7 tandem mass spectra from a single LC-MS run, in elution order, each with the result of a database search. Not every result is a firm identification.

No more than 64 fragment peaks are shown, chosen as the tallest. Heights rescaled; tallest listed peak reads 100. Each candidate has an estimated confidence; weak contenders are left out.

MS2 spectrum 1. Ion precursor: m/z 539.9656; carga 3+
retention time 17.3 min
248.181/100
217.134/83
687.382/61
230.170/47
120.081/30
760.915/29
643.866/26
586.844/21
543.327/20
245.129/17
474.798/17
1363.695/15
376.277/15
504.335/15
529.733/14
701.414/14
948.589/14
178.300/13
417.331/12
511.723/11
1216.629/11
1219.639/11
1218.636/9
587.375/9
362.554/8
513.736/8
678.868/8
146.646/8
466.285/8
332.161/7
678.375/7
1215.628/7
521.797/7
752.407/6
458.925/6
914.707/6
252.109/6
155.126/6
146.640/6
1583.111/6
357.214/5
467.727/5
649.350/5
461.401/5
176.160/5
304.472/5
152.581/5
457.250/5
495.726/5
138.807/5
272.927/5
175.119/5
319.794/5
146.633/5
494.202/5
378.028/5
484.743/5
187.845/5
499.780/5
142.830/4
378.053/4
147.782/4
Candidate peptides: no reliable match
Neutral mass: 1616.875 Da

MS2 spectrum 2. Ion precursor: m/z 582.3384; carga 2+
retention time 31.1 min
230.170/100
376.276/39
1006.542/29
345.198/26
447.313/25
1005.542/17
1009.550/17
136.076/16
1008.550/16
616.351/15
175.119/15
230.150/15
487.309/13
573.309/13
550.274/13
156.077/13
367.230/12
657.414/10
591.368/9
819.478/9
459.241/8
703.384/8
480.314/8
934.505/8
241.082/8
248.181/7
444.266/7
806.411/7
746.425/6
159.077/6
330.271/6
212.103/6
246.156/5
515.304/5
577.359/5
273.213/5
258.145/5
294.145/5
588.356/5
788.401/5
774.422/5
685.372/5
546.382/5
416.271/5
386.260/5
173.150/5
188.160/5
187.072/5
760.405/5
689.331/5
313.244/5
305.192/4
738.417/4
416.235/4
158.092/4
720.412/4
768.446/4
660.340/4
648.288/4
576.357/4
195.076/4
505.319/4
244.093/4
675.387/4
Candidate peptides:
- [TMT6plex]-DVEGSAK[TMT6plex] | 70%
- anything else | 30%
Neutral mass: 1162.662 Da
Fragment ions: 230.170 [tag ion], 345.198 [b_1], 376.276 [y_1], 416.271 [a_2], 444.266 [b_2], 447.313 [y_2], 573.309 [b_3], 591.368 [y_4], 703.384 [y_5-NH3], 720.412 [y_5], 760.405 [a_6], 788.401 [b_6], 819.478 [y_6]

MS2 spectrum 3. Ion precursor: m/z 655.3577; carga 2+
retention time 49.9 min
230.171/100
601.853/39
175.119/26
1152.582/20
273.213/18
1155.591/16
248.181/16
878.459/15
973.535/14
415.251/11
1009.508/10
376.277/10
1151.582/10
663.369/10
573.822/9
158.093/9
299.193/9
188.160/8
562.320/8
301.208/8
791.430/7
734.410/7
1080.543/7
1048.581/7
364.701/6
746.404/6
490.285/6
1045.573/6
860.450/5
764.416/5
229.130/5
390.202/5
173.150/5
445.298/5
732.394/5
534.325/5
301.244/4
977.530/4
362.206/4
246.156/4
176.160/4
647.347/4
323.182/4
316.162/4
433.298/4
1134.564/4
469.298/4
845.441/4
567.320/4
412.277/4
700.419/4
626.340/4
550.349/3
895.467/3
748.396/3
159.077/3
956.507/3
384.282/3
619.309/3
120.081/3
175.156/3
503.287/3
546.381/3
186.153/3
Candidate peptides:
- [TMT6plex]-ANQTYASVAR | 85%
- anything else | 15%
Share of listed intensity explained: 39% | From protein: Tenascin XB (Tnxb, A0A5F8MPH8) | Neutral mass: 1308.701 Da
Fragment ions: 158.093 [y_1-NH3], 175.119 [y_1], 229.130 [y_2-NH3], 230.171 [tag ion], 246.156 [y_2], 273.213 [a_1], 301.208 [b_1], 415.251 [b_2], 860.450 [b_6-H2O], 878.459 [b_6], 895.467 [y_8], 1009.508 [y_9]

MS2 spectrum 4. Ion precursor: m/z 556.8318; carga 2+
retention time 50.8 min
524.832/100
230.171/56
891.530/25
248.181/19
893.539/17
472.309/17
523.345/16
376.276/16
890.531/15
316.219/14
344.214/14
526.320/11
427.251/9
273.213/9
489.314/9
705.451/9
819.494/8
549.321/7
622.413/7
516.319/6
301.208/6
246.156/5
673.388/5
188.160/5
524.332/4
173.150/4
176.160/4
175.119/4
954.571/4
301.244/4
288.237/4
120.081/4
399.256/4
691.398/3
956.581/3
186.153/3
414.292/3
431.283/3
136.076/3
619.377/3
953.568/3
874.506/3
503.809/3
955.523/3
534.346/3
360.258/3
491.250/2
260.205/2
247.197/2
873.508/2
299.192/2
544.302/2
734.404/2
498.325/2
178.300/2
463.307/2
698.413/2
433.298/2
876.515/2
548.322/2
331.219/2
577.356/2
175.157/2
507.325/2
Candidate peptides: no peptide assigned
Neutral mass: 1111.649 Da

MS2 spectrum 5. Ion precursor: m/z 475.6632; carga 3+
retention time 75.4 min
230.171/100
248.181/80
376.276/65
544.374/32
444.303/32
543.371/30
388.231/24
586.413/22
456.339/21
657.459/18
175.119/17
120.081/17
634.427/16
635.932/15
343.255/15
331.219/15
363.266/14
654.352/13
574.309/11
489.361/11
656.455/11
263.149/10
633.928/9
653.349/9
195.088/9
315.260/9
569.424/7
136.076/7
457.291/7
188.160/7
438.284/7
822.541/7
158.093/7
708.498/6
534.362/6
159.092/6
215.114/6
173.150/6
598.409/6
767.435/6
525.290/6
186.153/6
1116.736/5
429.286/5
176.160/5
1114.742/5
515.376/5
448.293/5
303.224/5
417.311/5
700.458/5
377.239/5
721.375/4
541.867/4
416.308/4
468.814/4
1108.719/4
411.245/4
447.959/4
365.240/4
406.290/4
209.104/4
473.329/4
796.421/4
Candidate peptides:
- [TMT6plex]-IIIRNPIK[TMT6plex] | 98%
Share of listed intensity explained: 35% | From protein: RNA-binding protein 15 (Rbm15, Q0VBL3) | Neutral mass: 1423.968 Da
Fragment ions: 230.171 [tag ion], 315.260 [a_1], 343.255 [b_1], 363.266 [b_4 2+], 376.276 [y_1], 456.339 [b_2], 468.814 [b_6 2+], 489.361 [y_2], 541.867 [y_7 2+], 569.424 [b_3], 586.413 [y_3], 700.458 [y_4], 708.498 [b_4-NH3], 822.541 [b_5-NH3]
Likely also present: [TMT6plex]-TLVLLGAHGVGR [z=3] - 175.119 [y_1], 388.231 [y_4], 444.303 [b_2], 525.290 [y_5], 543.371 [b_3], 653.349 [y_7], 656.455 [b_4]

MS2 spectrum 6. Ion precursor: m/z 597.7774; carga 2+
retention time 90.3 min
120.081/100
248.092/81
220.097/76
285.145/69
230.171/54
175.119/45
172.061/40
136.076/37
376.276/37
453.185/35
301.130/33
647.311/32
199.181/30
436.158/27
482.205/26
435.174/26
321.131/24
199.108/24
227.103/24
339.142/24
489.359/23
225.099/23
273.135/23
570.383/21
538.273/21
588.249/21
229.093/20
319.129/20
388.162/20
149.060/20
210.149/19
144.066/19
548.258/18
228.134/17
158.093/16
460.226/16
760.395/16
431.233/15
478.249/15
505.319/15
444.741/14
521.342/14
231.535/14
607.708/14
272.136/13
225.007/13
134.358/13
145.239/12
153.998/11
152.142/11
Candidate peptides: not identified
Neutral mass: 1193.540 Da

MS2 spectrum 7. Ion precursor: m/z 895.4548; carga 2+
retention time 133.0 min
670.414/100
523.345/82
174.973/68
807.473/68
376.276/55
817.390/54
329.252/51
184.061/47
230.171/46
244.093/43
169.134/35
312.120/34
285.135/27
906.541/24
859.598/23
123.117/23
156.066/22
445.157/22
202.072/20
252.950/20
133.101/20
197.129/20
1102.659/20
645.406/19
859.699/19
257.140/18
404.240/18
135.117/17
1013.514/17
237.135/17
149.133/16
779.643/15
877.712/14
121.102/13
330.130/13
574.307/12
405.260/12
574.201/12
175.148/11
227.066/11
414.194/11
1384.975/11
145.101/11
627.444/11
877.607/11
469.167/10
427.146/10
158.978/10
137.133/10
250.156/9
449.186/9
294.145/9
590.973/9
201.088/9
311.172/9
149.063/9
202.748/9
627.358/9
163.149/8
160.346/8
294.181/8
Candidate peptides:
- [Acetyl]-GEHSPDDNIIFFK[TMT6plex] | 30%
- anything else | 70%
Neutral mass: 1788.895 Da
Fragment ions: 201.088 [a_2], 230.171 [tag ion], 376.276 [y_1], 523.345 [y_2], 670.414 [y_3]

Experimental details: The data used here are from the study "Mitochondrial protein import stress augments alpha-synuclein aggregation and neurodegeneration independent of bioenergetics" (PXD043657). Source species: Mus musculus. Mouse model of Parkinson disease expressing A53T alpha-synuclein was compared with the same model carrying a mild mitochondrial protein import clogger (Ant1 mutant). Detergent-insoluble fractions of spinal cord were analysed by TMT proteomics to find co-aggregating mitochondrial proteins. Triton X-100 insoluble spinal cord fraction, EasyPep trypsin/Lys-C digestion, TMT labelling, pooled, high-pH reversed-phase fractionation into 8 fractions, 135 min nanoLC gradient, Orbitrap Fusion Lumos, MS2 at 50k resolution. Experimental condition: material: spinal cord, Triton X-100 insoluble fraction; extract: 0.5% Triton X-100 insoluble fraction. The peptides result from digestion with trypsin. Acquired on Orbitrap Fusion Lumos.